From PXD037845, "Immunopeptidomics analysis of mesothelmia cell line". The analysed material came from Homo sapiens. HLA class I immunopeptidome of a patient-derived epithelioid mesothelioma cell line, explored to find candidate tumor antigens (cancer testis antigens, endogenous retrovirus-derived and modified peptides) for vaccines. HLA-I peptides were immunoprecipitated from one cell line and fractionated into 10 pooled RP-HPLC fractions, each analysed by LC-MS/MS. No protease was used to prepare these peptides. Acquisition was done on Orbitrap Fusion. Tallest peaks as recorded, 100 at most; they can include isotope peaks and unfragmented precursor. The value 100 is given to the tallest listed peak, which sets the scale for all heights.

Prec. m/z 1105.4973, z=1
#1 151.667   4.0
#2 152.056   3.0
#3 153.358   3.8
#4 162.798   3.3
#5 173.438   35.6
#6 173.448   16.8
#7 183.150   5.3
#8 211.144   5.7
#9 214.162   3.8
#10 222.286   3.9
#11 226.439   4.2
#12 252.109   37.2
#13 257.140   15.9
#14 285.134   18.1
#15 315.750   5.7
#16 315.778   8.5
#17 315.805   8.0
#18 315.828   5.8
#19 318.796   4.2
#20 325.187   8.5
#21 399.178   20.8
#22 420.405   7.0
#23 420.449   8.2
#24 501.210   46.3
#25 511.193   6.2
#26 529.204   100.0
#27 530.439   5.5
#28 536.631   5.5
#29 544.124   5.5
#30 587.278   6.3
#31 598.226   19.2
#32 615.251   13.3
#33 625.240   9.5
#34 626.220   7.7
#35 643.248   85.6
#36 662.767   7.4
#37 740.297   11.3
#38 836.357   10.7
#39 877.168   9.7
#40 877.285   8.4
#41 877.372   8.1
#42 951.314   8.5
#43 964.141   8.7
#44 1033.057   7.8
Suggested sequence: DEFHNPLAY, very likely
Modifications: none
Chemical formula: C51H68N12O16
Calculated mass: 1104.4876 Da
Bonds covered: 3 of 8
Protein: Pre-mRNA-splicing factor ATP-dependent RNA helicase PRP16 (DHX38, Q92620)
Neutral mass: 1104.490 Da
Residues whose order the peaks leave open: D1-H4, L7-Y9
Identified fragments: b4+ (529.20); b5+ (643.25); a4+ (501.21); internal-FHN (399.18); a5+ (615.25); b6+ (740.30); b7-NH3+ (836.36); b5-H2O+ (625.24); internal-NPL (325.19); b5-NH3+ (626.22); b4-H2O+ (511.19)